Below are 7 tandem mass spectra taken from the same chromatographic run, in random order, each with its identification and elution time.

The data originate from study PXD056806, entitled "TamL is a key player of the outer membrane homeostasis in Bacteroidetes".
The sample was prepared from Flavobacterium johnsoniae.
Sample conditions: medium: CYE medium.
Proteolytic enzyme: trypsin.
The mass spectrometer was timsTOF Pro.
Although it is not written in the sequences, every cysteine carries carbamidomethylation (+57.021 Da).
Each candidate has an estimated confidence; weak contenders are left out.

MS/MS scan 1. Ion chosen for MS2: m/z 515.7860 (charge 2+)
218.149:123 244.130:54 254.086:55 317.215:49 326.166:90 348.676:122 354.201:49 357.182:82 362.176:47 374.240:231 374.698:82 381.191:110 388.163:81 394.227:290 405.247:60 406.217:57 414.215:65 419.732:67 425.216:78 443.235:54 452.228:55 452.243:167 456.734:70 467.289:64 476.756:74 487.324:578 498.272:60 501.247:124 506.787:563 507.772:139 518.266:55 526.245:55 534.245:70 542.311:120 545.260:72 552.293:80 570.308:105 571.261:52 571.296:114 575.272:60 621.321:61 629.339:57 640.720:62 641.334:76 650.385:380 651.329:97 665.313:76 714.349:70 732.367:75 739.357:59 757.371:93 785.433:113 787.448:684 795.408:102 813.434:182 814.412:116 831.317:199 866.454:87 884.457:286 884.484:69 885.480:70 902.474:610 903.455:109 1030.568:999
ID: KN(deam)HYIGVAK
Probability: 99%
Fragment annotation:
| m/z | ion |
|---|---|
| 218.149 | y_2 |
| 317.215 | y_3 |
| 374.240 | y_4 |
| 487.324 | y_5 |
| 650.385 | y_6 |
| 787.448 | y_7 |
| 394.227 | y_7^2 |
| 902.474 | y_8 |
| 244.130 | b_2 |
| 381.191 | b_3 |
| 714.349 | b_6 |
| 813.434 | b_7 |
| 884.457 | b_8 |
| 443.235 | y_8-NH3^2 |
| 526.245 | b_4-H2O |
| 348.676 | b_6-H2O^2 |
| 795.408 | b_7-H2O |
| 866.454 | b_8-H2O |
| 785.433 | a_7 |
| 506.787 | p-H2O^2 |
| 1030.568 | p |
| 414.215 | HYI internal |
Eluted at 10.1 min

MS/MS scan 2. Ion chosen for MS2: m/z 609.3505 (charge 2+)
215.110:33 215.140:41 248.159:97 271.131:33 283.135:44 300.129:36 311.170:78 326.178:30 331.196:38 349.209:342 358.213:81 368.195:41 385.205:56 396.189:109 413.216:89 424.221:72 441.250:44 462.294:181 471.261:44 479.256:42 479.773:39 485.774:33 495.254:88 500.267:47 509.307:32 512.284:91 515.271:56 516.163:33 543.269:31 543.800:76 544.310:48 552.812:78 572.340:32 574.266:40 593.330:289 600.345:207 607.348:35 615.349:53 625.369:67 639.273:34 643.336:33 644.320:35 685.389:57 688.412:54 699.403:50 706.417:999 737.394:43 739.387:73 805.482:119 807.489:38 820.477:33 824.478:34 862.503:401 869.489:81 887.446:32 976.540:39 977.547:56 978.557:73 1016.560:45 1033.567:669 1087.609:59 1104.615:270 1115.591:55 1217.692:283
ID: LAGNGVLMITTK
Probability: 99%
Fragment annotation:
| m/z | ion |
|---|---|
| 248.159 | y_2 |
| 349.209 | y_3 |
| 462.294 | y_4 |
| 593.330 | y_5 |
| 706.417 | y_6 |
| 805.482 | y_7 |
| 862.503 | y_8 |
| 976.540 | y_9 |
| 1033.567 | y_10 |
| 1104.615 | y_11 |
| 552.812 | y_11^2 |
| 413.216 | b_5 |
| 512.284 | b_6 |
| 625.369 | b_7 |
| 869.489 | b_9 |
| 331.196 | y_3-H2O |
| 688.412 | y_6-H2O |
| 479.773 | y_9-H2O^2 |
| 1016.560 | y_10-NH3 |
| 543.800 | y_11-H2O^2 |
| 396.189 | b_5-NH3 |
| 495.254 | b_6-NH3 |
| 607.348 | b_7-H2O |
| 739.387 | b_8-NH3 |
| 600.345 | p-H2O^2 |
| 1217.692 | p |
| 215.140 | IT internal |
| 300.129 | AGNG internal |
| 358.213 | LMI internal |
Eluted at 68.0 min

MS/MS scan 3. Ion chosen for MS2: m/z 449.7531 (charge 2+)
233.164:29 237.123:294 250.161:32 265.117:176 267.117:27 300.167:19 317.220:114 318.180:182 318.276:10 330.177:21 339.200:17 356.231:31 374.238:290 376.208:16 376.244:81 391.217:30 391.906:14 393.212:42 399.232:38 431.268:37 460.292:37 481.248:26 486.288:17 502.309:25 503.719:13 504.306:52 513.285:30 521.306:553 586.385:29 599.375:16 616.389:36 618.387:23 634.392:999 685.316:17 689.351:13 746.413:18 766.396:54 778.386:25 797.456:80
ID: TYIFGLGK
Probability: 99%
Fragment annotation:
| m/z | ion |
|---|---|
| 317.220 | y_3 |
| 374.238 | y_4 |
| 521.306 | y_5 |
| 634.392 | y_6 |
| 797.456 | y_7 |
| 399.232 | y_7^2 |
| 265.117 | b_2 |
| 356.231 | y_4-H2O |
| 237.123 | a_2 |
| 318.180 | IFG internal |
| 431.268 | IFGL internal |
| 481.248 | YIFG internal |
Eluted at 60.5 min

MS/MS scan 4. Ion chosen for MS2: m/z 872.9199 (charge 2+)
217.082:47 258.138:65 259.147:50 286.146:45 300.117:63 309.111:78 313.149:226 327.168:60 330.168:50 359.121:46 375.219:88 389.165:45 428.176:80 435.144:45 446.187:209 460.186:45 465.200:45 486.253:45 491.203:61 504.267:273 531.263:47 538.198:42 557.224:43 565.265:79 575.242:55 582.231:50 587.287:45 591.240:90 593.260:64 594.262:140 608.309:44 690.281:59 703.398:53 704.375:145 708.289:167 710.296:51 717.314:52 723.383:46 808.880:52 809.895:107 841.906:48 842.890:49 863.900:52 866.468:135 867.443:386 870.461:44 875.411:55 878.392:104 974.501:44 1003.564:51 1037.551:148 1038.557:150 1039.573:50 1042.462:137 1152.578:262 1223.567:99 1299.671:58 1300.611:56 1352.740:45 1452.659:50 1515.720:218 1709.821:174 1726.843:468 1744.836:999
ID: GATTDFDGLYSIEVQ(deam)K
Probability: 98%
Fragment annotation:
| m/z | ion |
|---|---|
| 375.219 | y_3 |
| 504.267 | y_4 |
| 704.375 | y_6 |
| 867.443 | y_7 |
| 1037.551 | y_9 |
| 1152.578 | y_10 |
| 1299.671 | y_11 |
| 1515.720 | y_13 |
| 808.880 | y_14^2 |
| 446.187 | b_5 |
| 593.260 | b_6 |
| 708.289 | b_7 |
| 878.392 | b_9 |
| 486.253 | y_4-H2O |
| 313.149 | b_4-H2O |
| 428.176 | b_5-H2O |
| 575.242 | b_6-H2O |
| 690.281 | b_7-H2O |
| 1223.567 | b_12-H2O |
| 565.265 | a_6 |
| 863.900 | p-H2O^2 |
| 1744.836 | p |
| 330.168 | SIE internal |
| 389.165 | ATTD internal |
| 465.200 | TTDF internal |
| 1038.557 | y_9 isotope |
Eluted at 69.8 min

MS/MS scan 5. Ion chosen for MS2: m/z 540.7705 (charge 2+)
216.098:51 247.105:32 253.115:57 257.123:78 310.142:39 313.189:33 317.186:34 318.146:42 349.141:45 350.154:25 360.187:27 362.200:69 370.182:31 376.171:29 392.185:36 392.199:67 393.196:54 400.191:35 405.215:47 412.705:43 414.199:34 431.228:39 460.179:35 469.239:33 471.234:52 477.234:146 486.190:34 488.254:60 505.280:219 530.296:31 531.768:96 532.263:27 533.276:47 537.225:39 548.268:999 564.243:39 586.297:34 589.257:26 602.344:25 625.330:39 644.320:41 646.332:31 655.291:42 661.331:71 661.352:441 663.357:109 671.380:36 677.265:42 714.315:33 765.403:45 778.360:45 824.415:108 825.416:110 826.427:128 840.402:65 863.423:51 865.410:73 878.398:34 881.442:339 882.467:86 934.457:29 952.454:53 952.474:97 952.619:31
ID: GAAGYIADNTK
Probability: 99%
Fragment annotation:
| m/z | ion |
|---|---|
| 362.200 | y_3 |
| 477.234 | y_4 |
| 548.268 | y_5 |
| 661.352 | y_6 |
| 824.415 | y_7 |
| 412.705 | y_7^2 |
| 881.442 | y_8 |
| 952.474 | y_9 |
| 257.123 | b_4 |
| 533.276 | b_6 |
| 644.320 | y_6-NH3 |
| 863.423 | y_8-H2O |
| 934.457 | y_9-H2O |
| 586.297 | b_7-H2O |
| 505.280 | a_6 |
| 531.768 | p-H2O^2 |
| 532.263 | p-NH3^2 |
| 216.098 | NT internal |
| 405.215 | AGYI internal |
| 414.199 | IADN internal |
| 825.416 | y_7 isotope |
Eluted at 16.9 min

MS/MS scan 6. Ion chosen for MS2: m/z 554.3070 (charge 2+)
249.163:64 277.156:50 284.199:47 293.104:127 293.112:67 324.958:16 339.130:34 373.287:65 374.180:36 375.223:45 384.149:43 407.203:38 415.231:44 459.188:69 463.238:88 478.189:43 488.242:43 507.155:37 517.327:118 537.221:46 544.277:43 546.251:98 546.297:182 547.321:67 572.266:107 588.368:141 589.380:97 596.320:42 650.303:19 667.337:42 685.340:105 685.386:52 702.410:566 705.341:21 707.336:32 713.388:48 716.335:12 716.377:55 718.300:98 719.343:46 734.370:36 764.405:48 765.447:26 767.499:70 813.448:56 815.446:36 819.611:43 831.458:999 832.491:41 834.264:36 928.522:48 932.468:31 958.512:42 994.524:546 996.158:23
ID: LYENASGLLK
Probability: 99%
Fragment annotation:
| m/z | ion |
|---|---|
| 373.287 | y_3 |
| 517.327 | y_5 |
| 588.368 | y_6 |
| 702.410 | y_7 |
| 831.458 | y_8 |
| 994.524 | y_9 |
| 277.156 | b_2 |
| 685.386 | y_7-NH3 |
| 813.448 | y_8-H2O |
| 718.300 | b_7-NH3 |
| 249.163 | a_2 |
| 284.199 | GLL internal |
| 293.112 | YE internal |
Eluted at 47.4 min

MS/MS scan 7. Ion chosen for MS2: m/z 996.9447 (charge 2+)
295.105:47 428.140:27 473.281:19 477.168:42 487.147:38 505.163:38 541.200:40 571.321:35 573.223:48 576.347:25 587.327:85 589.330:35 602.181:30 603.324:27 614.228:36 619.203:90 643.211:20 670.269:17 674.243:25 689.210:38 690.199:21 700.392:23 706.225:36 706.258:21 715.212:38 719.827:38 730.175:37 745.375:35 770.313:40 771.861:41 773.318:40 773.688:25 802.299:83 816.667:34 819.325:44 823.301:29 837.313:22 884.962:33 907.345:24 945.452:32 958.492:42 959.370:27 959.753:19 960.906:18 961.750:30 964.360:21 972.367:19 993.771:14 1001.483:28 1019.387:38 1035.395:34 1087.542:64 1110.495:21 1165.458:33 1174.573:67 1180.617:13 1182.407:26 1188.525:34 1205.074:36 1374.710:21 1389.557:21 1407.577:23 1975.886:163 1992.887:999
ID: MEDENSISEEEINNALR
Probability: 99%
Fragment annotation:
| m/z | ion |
|---|---|
| 473.281 | y_4 |
| 587.327 | y_5 |
| 958.492 | y_8 |
| 1087.542 | y_9 |
| 1174.573 | y_10 |
| 1374.710 | y_12 |
| 505.163 | b_4 |
| 619.203 | b_5 |
| 706.225 | b_6 |
| 819.325 | b_7 |
| 1035.395 | b_9 |
| 487.147 | b_4-H2O |
| 602.181 | b_5-NH3 |
| 689.210 | b_6-NH3 |
| 802.299 | b_7-NH3 |
| 1389.557 | b_12-NH3 |
| 477.168 | a_4 |
| 1992.887 | p |
Eluted at 58.4 min